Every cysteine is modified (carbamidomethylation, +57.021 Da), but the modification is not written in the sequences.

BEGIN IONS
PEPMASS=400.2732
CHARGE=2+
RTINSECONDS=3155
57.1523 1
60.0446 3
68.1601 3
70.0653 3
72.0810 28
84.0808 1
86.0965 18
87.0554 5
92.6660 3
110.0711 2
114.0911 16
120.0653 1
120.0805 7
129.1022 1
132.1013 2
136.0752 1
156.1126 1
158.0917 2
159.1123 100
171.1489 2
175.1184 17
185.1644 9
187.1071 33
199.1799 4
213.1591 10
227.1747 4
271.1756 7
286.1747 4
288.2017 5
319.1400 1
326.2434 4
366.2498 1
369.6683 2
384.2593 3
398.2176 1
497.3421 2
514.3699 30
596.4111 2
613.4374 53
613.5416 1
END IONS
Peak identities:
ion	m/z
a2	159.1123
y5	613.4374
b2	187.1071
y4	514.3699
imm. V	72.0810
imm. L/I	86.0965
y1	175.1184
int VL	213.1591
int VL-CO	185.1644
y2-NH3	271.1756
y2	288.2017
int LL	227.1747
int VLL	326.2434
int LL-CO	199.1799
b3	286.1747
y3-NH3	384.2593
a1	60.0446
y1-NH3	158.0917
y5-NH3	596.4111
y4-NH3	497.3421
Sequence: SVVLLLR [90%]
Chemical formula: C37H70N10O9
Monoisotopic mass: 798.5327 Da
Error: -1.1 ppm
Bonds covered: 4 of 6
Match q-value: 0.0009
Organism: Homo sapiens
Observed mass: 798.532 Da
Specificity: one end was not made by the enzyme

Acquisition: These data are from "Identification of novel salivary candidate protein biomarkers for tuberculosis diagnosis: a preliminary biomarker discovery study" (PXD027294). Derived from Homo sapiens. Protein digestion was performed with trypsin. Fragmentation was carried out by HCD, with Q Exactive as the instrument.